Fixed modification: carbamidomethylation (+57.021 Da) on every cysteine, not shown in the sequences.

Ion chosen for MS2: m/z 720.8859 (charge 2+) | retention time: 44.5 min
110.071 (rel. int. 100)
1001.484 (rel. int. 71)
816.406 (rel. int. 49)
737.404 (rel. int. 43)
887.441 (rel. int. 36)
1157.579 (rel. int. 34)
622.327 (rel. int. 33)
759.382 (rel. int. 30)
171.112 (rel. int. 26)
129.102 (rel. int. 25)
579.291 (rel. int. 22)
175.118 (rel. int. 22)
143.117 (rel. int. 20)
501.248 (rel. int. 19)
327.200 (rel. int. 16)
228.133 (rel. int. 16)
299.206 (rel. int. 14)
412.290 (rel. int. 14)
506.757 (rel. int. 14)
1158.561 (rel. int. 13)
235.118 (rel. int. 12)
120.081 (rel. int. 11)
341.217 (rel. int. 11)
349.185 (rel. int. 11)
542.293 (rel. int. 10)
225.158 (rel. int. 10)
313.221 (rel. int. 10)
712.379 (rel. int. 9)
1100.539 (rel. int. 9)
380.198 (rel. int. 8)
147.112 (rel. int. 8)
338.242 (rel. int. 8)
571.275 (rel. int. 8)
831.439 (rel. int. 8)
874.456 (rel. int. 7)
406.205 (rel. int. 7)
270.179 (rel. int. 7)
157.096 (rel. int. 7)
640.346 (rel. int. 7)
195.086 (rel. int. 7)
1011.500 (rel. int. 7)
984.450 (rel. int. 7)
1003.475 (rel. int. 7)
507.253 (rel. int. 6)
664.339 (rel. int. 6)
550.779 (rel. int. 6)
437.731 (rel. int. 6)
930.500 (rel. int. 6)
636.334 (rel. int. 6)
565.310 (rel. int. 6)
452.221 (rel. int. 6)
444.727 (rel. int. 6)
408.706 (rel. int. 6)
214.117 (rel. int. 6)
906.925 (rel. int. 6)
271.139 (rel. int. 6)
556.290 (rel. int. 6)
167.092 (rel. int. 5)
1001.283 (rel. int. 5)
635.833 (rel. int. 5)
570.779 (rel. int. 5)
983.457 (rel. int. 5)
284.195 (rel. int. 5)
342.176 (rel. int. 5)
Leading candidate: LGIGVNAGHGLNYR (0.99)
Modifications: none | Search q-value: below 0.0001 | Protein match: Pyridoxine 5'-phosphate synthase (pdxJ, A0A0K2GIY9) | Location: 183-196 | Species: Nitrospira moscoviensis | Observed mass: 1439.757 Da | Order not fixed by the main ion series: N12-Y13
Annotated peaks:
  175.118 y1
  452.221 y3
  565.310 y4
  622.327 y5
  759.382 y6
  816.406 y7
  408.706 y7++
  887.441 y8
  1001.484 y9
  501.248 y9++
  1100.539 y10
  550.779 y10++
  1157.579 y11
  579.291 y11++
  635.833 y12++
  664.339 y13++
  171.112 b2
  284.195 b3
  341.217 b4
  984.450 y9-NH3
  570.779 y11-NH3++
  143.117 a2
  313.221 a4
  712.379 precursor-NH3++
  129.102 GV-CO internal
  157.096 GV internal
  167.092 GH-CO internal
  195.086 GH internal
  214.117 VN internal
  228.133 LN internal
  270.179 IGV internal
  271.139 GVN internal
  327.200 GIGV internal
  342.176 GVNA internal
  110.071 imm. H
  636.334 y12++ M+1

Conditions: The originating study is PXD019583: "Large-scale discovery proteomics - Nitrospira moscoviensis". The analysed material came from Nitrospira moscoviensis. Sample conditions: run type: fraction series; strain: M-1; genome: NZ_CP011801.1; material: cells; medium: NOB mineral salts medium with nitrite; setting: membrane bioreactor, steady state; extract: soluble protein fraction, high pH reversed-phase fractionated; fraction: high pH fraction 6. Digestion was done with trypsin. Spectrometer: Q Exactive.